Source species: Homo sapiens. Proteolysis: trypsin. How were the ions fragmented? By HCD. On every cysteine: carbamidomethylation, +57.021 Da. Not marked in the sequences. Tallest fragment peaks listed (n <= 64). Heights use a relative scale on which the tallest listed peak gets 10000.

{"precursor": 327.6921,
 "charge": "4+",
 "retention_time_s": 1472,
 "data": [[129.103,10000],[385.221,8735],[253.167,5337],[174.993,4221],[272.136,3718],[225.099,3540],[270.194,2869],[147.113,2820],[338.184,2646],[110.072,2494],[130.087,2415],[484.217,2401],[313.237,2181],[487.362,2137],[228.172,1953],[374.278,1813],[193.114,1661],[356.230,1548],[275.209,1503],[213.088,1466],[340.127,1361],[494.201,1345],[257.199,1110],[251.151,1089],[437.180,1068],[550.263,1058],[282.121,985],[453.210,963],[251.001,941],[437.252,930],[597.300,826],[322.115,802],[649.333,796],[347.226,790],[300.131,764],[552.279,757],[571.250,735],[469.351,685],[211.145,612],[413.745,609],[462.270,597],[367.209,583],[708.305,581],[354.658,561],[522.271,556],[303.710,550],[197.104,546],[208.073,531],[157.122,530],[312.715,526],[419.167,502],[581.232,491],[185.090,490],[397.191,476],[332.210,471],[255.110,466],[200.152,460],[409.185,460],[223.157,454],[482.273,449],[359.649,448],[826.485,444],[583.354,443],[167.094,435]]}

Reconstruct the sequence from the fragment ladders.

Neutral precursor mass: 1306.739 Da, from m/z 327.6921 at charge 4+.

y ladder, read from the C-terminal end, beginning with water plus a proton (19.018):
y1 147.113: +128.095 = K
y2 275.209: +128.096 = K
y3 374.278: +99.069 = V
y4 487.362: +113.084 = L/I
y(n) 826.485: +339.123 = unidentified residues
End of the y ladder to MH+: 481.26 = unidentified residues

b fragments, read from the N-terminus, starting with one proton (1.007):
b2 270.194: +269.187 = possibly L/I + R (order not shown)
b3 385.221: +115.027 = D
b4 482.273: +97.052 = P
b5 597.300: +115.027 = D

The complement of y 487.362 lies 224.09 from b 597.300: possibly H + S (order not shown)

What the steps support is {269.187}DPD{224.09}LVKK; they leave the rest open. I and L are not distinguished.

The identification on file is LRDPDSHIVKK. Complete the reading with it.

The gap of 269.187 is LR, calculated 269.185.
The gap of 224.09 is SH, calculated 224.091.
Total: 1306.736 Da calculated, 1306.739 Da from the precursor.

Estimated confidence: 99%
Fragment ions:
imm(H)	110.07
y1-H2O	129.10
y1-NH3	130.09
y1	147.11
b3++	193.11
b2-NH3	253.17
y2-H2O	257.20
b2	270.19
y2	275.21
y5++	312.72
DSH-H2O internal	322.12
SHI internal	338.18
DSH internal	340.13
y6-H2O++	347.23
y6++	356.23
b3-H2O	367.21
y3	374.28
b3	385.22
y7++	413.75
PDSH internal	437.18
SHIV internal	437.25
DSHI internal	453.21
y8++	462.27
y4-H2O	469.35
b4	482.27
RDPD internal	484.22
y4	487.36
PDSHI internal	550.26
b5	597.30
PDSHIV internal	649.33
y7	826.49